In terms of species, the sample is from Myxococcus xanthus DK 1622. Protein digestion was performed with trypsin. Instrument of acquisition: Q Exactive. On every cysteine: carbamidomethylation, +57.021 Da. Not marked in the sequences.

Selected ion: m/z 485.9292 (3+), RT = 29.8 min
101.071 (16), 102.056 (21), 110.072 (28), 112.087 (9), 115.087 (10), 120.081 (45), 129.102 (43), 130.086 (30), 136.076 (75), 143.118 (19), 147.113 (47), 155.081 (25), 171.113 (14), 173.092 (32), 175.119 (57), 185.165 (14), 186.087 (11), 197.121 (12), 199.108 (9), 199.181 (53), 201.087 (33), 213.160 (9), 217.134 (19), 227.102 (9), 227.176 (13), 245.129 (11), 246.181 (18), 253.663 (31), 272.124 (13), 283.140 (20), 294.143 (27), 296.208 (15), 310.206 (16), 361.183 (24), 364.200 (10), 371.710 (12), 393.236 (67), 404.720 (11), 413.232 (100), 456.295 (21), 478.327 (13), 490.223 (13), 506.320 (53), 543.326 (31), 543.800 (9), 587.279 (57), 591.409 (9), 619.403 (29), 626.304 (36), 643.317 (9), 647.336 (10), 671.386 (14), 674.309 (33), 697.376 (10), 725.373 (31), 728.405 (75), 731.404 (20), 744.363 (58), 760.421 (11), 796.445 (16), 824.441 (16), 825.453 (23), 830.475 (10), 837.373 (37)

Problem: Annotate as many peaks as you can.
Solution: 175.119 [y1] | 361.183 [y3] | 490.223 [y4] | 587.279 [y5] | 294.143 [y5 2+] | 674.309 [y6] | 837.373 [y7] | 393.236 [b3] | 197.121 [b3 2+] | 506.320 [b4] | 253.663 [b4 2+] | 619.403 [b5] | 310.206 [b5 2+] | 120.081 [b2-NH3 2+] | 478.327 [a4] | 591.409 [a5] | 102.056 [immonium E] | 110.072 [immonium H] | 112.087 [immonium R-NH3] | 136.076 [immonium Y]

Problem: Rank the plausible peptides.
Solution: RVHLLYSPEGER
Probability: 99%

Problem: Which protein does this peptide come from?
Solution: Polyketide synthase (MXAN_4292, Q1D4F6), residues 1016 to 1027.

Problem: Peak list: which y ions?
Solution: y1, y3, y4, y5, y6 and y7.

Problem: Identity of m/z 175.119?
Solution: m/z 175.119 is due to y1, that is, the last residue (R), charge 1+.